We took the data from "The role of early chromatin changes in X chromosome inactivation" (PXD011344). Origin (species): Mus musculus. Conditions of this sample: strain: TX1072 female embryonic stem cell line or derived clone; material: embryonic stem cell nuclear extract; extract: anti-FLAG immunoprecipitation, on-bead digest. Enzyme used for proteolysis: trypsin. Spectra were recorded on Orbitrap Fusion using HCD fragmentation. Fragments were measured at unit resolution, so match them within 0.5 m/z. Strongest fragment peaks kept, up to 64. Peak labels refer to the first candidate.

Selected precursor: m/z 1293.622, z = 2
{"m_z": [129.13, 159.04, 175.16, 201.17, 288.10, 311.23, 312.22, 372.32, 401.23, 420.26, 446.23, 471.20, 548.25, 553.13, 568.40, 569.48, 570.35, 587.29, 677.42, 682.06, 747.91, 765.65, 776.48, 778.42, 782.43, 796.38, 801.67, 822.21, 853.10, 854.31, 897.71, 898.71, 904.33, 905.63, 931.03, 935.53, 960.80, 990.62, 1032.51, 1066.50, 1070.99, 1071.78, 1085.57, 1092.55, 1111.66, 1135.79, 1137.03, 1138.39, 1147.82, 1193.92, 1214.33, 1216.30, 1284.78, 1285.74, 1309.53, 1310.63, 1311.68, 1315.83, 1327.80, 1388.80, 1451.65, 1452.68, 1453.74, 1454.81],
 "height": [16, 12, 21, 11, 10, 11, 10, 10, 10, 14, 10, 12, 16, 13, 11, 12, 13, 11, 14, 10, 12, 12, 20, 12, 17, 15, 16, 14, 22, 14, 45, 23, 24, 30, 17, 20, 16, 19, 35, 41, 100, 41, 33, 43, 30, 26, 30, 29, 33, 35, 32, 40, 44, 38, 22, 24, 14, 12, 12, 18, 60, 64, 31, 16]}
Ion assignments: 175.16 is y1 | 201.17 is b2 | 288.10 is b3 | 548.25 is y4 | 677.42 is y5 | 776.48 is y6 | 778.42 is b7-H2O | 796.38 is b7 | 904.33 is y7 | 1032.51 is y8 | 1085.57 is y18^2 or b19^2 | 1147.82 is y9 | 1193.92 is y20^2 | 1284.78 is prec-H2O^2 | 1388.80 is y11
Rank 1: SLSESYELSSDLQDKQVEMLER - 0.99
Mods: none
Formula: C108H176N28O43S
Calculated mass: 2585.2167 Da
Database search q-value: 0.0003
Organism: Mus musculus
Precursor neutral mass: 2585.229 Da